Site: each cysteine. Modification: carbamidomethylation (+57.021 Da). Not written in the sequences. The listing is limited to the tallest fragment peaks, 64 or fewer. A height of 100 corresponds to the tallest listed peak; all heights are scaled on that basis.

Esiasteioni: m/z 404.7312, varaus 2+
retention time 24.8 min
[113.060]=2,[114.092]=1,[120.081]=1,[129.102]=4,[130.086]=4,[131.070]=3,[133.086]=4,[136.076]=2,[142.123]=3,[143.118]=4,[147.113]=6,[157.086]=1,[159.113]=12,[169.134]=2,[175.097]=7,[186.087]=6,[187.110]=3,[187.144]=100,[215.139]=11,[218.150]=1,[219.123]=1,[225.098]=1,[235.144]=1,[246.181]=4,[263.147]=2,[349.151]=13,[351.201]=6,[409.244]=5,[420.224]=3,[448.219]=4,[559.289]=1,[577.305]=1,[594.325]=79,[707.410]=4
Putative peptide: TIGQYVK
Reliability: near certain
Other candidates: none in contention
Mods: none | Molecular formula: C37H61N9O11 | Calculated mass: 807.4491 Da | Precursor error: -1.5 ppm | Matched intensity: 80% | Bond coverage: 5 of 6
Fragment ions:
  129.10 y1-H2O
  130.09 y1-NH3
  136.08 imm. Y
  147.11 y1
  186.09 int(GQ)
  187.14 a2
  215.14 b2
  246.18 y2
  349.15 int(GQY)
  409.24 y3
  448.22 int(GQYV)
  594.33 y5
  707.41 y6

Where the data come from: organism=Homo sapiens. The technique used to fragment the peptides was HCD.